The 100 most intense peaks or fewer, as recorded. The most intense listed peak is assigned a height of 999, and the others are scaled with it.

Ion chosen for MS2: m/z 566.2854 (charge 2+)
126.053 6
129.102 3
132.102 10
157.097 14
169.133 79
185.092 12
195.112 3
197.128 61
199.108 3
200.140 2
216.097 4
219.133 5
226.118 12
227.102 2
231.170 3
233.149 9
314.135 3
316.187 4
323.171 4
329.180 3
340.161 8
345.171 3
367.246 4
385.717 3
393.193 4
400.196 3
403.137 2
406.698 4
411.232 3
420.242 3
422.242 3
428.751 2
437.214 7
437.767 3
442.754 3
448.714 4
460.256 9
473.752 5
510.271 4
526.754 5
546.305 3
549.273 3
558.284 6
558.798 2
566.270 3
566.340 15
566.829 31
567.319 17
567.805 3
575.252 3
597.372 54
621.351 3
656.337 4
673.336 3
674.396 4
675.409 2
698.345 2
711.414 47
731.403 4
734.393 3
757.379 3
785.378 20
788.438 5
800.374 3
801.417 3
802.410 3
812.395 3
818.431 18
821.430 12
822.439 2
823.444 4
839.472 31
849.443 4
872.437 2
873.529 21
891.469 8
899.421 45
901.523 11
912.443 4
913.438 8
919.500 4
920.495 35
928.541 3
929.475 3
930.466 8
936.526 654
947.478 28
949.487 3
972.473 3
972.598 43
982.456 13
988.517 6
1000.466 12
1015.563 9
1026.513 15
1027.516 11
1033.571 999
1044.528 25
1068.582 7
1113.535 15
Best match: SPESRVENTL (90%)
Formula: C46H78N14O19 | Share of listed intensity explained: 10% | Bonds covered: 8 of 9 | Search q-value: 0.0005 | From protein: Nuclear receptor coactivator 7 (NCOA7, Q8NI08) | Stretches of unproven order: R5-V6
Marked peaks: y1 (132.102), a2 (157.097), b2 (185.092), y2 (233.149), b3 (314.135), y3-18 (329.180), b7^2 (393.193), b6 (656.337), y6 (731.403), a7 (757.379), b7 (785.378), y7 (818.431), b8 (899.421), y8-18 (929.475), y8 (947.478), a9 (972.473), b9-18 (982.456), b9 (1000.466), y9-18 (1026.513), y9-18+i (1027.516), y9 (1044.528)

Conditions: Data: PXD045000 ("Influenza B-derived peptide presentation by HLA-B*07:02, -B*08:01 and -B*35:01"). Biological source: Homo sapiens. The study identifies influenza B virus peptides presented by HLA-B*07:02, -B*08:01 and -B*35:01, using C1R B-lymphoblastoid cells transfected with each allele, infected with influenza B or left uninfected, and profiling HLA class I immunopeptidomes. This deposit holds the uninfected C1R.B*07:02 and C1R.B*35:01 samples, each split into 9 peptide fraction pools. Sample details: strain: C1R.B*07:02; material: B-lymphoblastoid cells; genotype: transfected with HLA-B*07:02; treatment: uninfected; extract: HLA class I peptides immunopurified with W6/32 antibody; fraction: pool 2. The analysis was done without digesting the sample with a protease. Data acquired on Q Exactive.